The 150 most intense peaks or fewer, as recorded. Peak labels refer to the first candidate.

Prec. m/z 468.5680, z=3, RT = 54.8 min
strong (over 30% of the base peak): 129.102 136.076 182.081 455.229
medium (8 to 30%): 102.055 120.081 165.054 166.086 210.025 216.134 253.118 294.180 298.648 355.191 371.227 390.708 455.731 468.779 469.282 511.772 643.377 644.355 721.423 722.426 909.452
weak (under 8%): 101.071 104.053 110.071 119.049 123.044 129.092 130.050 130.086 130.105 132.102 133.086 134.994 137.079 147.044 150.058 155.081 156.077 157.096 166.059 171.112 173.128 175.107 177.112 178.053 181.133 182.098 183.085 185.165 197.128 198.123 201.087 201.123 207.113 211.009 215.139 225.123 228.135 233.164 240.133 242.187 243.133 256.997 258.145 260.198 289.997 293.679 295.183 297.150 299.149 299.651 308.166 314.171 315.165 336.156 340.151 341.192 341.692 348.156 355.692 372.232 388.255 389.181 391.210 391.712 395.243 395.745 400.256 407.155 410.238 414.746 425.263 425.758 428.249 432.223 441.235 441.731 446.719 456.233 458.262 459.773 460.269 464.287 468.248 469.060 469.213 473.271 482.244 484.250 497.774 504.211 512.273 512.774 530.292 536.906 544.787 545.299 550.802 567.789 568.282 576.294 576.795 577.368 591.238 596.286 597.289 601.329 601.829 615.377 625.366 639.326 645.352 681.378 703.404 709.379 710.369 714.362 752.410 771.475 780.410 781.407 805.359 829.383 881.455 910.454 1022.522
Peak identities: 102.06 = Imm-E | 110.07 = Imm-H | 136.08 = Imm-Y | 137.08 = Imm-Y isotope | 182.08 = y1 | 183.09 = y1 isotope | 201.09 = internal AE | 215.14 = internal EL-CO | 225.12 = internal EL-H2O | 228.14 = internal NL | 243.13 = internal EL | 253.12 = y2 | 298.65 = b5 2+ | 299.15 = b5 2+ isotope | 299.65 = b5 2+ 2nd isotope | 314.17 = internal LAE | 355.19 = b6 2+ | 355.69 = b6 2+ isotope | 390.71 = b7 2+ | 391.21 = b7 2+ isotope | 391.71 = b7 2+ 2nd isotope | 446.72 = b8-NH3 2+ | 455.23 = b8 2+ | 455.73 = b8 2+ isotope | 456.23 = b8 2+ 2nd isotope | 482.24 = b4 | 511.77 = b9 2+ | 512.27 = b9 2+ isotope | 512.77 = b9 2+ 2nd isotope | 576.29 = b10 2+ | 576.80 = b10 2+ isotope | 596.29 = b5 | 597.29 = b5 isotope | 681.38 = a6 | 709.38 = b6 | 752.41 = a7 | 780.41 = b7 | 781.41 = b7 isotope | 881.46 = a8 | 909.45 = b8 | 910.45 = b8 isotope
Possible peptides: {"RTSHNLAELEAY": "99%"}
Modifications: none | Chemical formula: C60H94N18O21 | Theoretical neutral mass: 1402.6841 Da | Intensity explained: 44% | Bond coverage: 8 of 11 | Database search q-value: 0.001 | Precursor neutral mass: 1402.682 Da

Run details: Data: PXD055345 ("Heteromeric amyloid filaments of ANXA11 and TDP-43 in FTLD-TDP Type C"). The specimen is from Homo sapiens. Enzymatic digestion was performed using chymotrypsin. Setup: Q Exactive Plus, HCD.